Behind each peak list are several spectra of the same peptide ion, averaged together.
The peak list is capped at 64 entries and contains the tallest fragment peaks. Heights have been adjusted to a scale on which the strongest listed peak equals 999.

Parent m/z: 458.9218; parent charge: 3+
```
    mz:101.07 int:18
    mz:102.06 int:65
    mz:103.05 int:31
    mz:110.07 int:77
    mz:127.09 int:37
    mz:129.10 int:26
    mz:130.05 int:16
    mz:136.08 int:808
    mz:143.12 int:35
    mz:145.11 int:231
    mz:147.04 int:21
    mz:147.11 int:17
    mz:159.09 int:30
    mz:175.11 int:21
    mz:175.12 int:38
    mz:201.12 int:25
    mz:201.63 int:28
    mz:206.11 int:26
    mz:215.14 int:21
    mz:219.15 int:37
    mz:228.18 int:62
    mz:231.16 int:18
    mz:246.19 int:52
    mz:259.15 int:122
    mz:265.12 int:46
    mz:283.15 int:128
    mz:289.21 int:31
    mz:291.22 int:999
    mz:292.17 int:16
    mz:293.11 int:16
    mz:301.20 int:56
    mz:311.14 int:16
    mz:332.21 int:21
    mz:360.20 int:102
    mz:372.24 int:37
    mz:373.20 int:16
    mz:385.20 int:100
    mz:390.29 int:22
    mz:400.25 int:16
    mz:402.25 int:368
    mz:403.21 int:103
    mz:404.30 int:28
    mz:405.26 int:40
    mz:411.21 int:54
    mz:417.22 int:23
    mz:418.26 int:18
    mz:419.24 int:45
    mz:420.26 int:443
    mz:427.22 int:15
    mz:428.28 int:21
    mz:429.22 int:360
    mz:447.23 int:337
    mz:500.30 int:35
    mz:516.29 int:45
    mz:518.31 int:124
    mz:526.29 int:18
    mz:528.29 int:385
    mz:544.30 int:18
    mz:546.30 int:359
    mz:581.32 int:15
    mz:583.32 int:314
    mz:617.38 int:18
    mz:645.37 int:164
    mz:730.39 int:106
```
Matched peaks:
102.06,imm. E
136.08,imm. Y
145.11,whole tag
201.63,y2-H2O(2+)
231.16,a1
259.15,b1
265.12,int(YE-CO)
283.15,int(FY-CO)
291.22,y1
292.17,y3(2+)
293.11,int(YE)
311.14,int(FY)
332.21,a2
360.20,b2
402.25,y2-H2O
419.24,a3
420.26,y2
429.22,b3-H2O
447.23,b3
518.31,a4
528.29,b4-H2O
546.30,b4
583.32,y3
617.38,a5
645.37,b5
730.39,y4
Peptide candidates:
1) (+144.10)-NTSVVFYEK(+144.10) (0.99)
Modifications: an iTRAQ 4-plex tag on the N-terminus and an iTRAQ 4-plex tag on K9
Matched intensity: 81%
Bonds covered: 8 of 8
Residues whose order the peaks leave open: none

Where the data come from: Species of origin: Plasmodium falciparum. Ions fragmented via HCD.